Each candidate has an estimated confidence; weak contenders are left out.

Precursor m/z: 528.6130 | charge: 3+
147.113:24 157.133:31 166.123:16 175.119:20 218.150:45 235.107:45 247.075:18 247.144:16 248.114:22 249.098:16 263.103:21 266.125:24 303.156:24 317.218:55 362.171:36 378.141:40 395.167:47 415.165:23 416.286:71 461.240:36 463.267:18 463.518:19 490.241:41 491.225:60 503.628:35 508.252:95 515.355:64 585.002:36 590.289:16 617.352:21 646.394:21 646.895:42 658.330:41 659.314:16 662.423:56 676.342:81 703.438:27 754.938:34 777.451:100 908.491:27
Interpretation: QHELPAMDFVVVAK
Posterior probability: 0.99
Alternatives: none
Modifications: none | Formula: C72H114N18O20S | Precursor error: -0.4 ppm | Cleavages seen: 12 of 13 | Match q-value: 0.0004 | From protein: Ribonuclease P protein component (rnpA, Q8XB43) | Organism: Escherichia coli | Residues the ladder does not order: Q1-H2
Peak assignments: 147.113 is y1, 218.150 is y2, 317.218 is y3, 416.286 is y4, 515.355 is y5, 662.423 is y6, 777.451 is y7, 908.491 is y8, 266.125 is b2, 395.167 is b3, 508.252 is b4, 303.156 is b5++, 676.342 is b6, 248.114 is b2-H2O, 249.098 is b2-NH3, 378.141 is b3-NH3, 490.241 is b4-H2O, 491.225 is b4-NH3, 658.330 is b6-H2O, 659.314 is b6-NH3, 235.107 is internal-DF-CO, 247.075 is internal-MD, 247.144 is internal-FV, 263.103 is internal-DF, 362.171 is internal-DFV, 415.165 is internal-PAMD, 461.240 is internal-DFVV

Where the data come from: The biological source of the sample is Escherichia coli. Conditions of this sample: run type: fraction series; strain: K12; material: affinity pull-down eluate from cell lysate; genotype: SPA-tagged yacL; treatment: anti-FLAG pull-down, bait YacL; extract: sulfo-SDA crosslinked tryptic peptides, peptide size exclusion fraction; fraction: SEC fraction 09. The digesting enzyme was trypsin. Data were collected on Orbitrap Fusion Lumos.